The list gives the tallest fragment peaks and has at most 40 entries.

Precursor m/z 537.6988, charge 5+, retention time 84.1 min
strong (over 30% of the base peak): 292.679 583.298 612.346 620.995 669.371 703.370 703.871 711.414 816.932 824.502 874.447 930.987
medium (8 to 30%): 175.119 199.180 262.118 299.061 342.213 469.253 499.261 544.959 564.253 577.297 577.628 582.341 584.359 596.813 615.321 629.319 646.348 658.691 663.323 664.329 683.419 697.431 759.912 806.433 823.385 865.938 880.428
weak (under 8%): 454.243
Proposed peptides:
* SGPRTLVLLDNLNVRETHSLFFR	confident
Mods: none; Chemical formula: C120H194N36O34; Monoisotopic mass: 2683.4558 Da; Error: +0.7 ppm; Explained intensity: 77%; Cleavages seen: 16 of 22; Protein: Dolichyl-diphosphooligosaccharide--protein glycosyltransferase 48 kDa subunit (DDOST, P39656); Observed mass: 2683.458 Da; Residues the ladder does not order: S1-T5, R15-E16
What each peak is: 175.119 y1, 454.243 y7^2, 469.253 y3, 499.261 b5, 544.959 y13^3, 582.341 y4, 583.298 y14^3, 596.813 y9^2, 612.346 b6, 620.995 y15^3, 646.348 y10^2, 658.691 y16^3, 669.371 y5, 683.419 a7, 703.370 y11^2, 703.871 y11^2 13C, 711.414 b7, 759.912 y12^2, 806.433 y6, 816.932 y13^2, 824.502 b8, 865.938 y14-17^2, 874.447 y14^2, 930.987 y15^2

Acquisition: The sample under study is from Homo sapiens. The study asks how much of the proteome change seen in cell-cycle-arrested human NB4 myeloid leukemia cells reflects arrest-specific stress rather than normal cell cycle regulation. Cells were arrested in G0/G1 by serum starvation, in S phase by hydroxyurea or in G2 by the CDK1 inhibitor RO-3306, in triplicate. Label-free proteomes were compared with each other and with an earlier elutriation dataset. Sample details: strain: NB4; material: cells; medium: RPMI-1640; method: label-free nanoLC-MS/MS, Q Exactive, Top10 HCD. The peptide ions were fragmented by HCD.